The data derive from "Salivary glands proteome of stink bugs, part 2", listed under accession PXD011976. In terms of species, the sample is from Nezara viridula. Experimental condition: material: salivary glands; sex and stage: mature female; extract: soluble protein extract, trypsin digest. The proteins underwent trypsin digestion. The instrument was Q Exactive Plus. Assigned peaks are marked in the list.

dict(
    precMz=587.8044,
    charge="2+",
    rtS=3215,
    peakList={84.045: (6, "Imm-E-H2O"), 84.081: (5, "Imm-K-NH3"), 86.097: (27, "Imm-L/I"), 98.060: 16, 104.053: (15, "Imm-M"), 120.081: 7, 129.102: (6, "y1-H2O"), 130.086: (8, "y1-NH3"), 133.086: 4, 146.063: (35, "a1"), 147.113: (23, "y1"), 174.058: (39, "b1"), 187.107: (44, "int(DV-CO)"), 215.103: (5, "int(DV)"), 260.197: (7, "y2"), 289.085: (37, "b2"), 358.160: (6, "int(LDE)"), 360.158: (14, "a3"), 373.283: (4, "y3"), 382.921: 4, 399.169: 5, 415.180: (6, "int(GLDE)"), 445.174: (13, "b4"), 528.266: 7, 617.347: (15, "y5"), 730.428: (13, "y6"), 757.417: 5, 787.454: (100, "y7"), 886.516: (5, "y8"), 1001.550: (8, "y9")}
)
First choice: (ac)-MDVGLDELIK
Posterior probability: 0.99
Mods: acetylation on the N-terminus
Precursor error: -0.7 ppm
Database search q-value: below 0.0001
Protein: RRM domain-containing protein (NEZAVI_LOCUS12971, A0A9P0MU65)